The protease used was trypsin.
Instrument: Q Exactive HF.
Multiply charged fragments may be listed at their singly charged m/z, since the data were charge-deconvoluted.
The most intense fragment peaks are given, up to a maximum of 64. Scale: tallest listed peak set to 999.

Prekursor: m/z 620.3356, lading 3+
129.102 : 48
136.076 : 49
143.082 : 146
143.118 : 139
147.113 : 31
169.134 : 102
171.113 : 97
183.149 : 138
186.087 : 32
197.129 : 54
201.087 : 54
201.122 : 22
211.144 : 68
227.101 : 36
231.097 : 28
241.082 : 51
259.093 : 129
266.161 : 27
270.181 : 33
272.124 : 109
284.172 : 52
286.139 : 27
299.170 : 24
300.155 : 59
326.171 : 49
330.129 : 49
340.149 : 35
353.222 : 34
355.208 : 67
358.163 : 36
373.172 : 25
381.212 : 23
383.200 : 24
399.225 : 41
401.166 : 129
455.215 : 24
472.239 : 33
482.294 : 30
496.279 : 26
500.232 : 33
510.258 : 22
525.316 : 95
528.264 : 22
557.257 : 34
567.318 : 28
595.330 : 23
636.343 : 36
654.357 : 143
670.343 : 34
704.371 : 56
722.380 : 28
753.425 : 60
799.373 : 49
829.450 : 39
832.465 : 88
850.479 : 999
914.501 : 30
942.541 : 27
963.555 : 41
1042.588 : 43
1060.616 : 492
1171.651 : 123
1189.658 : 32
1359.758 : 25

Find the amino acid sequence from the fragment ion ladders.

A precursor at m/z 620.3356 with charge 3+ means a neutral mass of 1857.985 Da.

Stepping through the y ions from the C-terminus, beginning from water plus a proton (19.018):
y1 147.113: +128.095 = K
y2 284.172: +137.059 = H
y3 355.208: +71.036 = A
y5 525.316: +170.108 = a gap consistent with A + V, or G + L/I
y6 654.357: +129.041 = E
y7 753.425: +99.068 = V
y8 850.479: +97.054 = P
y9 963.555: +113.076 = L/I
y10 1060.616: +97.061 = P
y11 1189.658: +129.042 = E
y13 1359.758: +170.100 = a gap consistent with A + V, or G + L/I
From the last y ion to the whole peptide (MH+): 499.23 = a gap of unknown composition

Reading the b ions from the N-terminus, with a proton (1.007) as the start:
b2 143.082: +142.075 = a gap consistent with A + A
b3 272.124: +129.042 = E
b4 401.166: +129.042 = E
b5 500.232: +99.066 = V
b6 557.257: +57.025 = G
b7 670.343: +113.086 = L/I

These singly charged ions give only part of the sequence: [142.075]EEVGLEPLPVE[170.108]AHK. L = Leu or Ile.

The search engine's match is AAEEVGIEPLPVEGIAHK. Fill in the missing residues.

142.075: AA, 142.074 by calculation
170.108: GI, 170.106 by calculation
The whole peptide comes to 1857.984 Da, against 1857.985 measured.

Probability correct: 0.99
Assigned peaks:
* 129.102 = y1-H2O
* 143.082 = b2
* 143.118 = internal GI-CO
* 147.113 = y1
* 169.134 = internal PV-CO
* 171.113 = internal GI
* 183.149 = internal PL-CO
* 197.129 = internal PV
* 201.087 = internal AE
* 211.144 = internal PL
* 227.101 = internal EP
* 231.097 = internal EE-CO
* 241.082 = internal EE-H2O
* 259.093 = internal EE
* 266.161 = y2-H2O
* 270.181 = internal VGI
* 272.124 = b3
* 284.172 = y2
* 286.139 = internal EVG
* 300.155 = internal GIE
* 326.171 = internal PVE
* 330.129 = internal AEE
* 340.149 = internal EEV-H2O
* 355.208 = y3
* 358.163 = internal EEV
* 373.172 = a4
* 399.225 = internal EVGI
* 401.166 = b4
* 472.239 = a5
* 496.279 = internal PVEGI
* 500.232 = b5
* 525.316 = y5
* 557.257 = b6
* 567.318 = internal PVEGIA
* 595.330 = y11++
* 636.343 = y6-H2O
* 654.357 = y6
* 670.343 = b7
* 753.425 = y7
* 832.465 = y8-H2O
* 850.479 = y8
* 963.555 = y9
* 1060.616 = y10
* 1171.651 = y11-H2O
* 1189.658 = y11
* 1359.758 = y13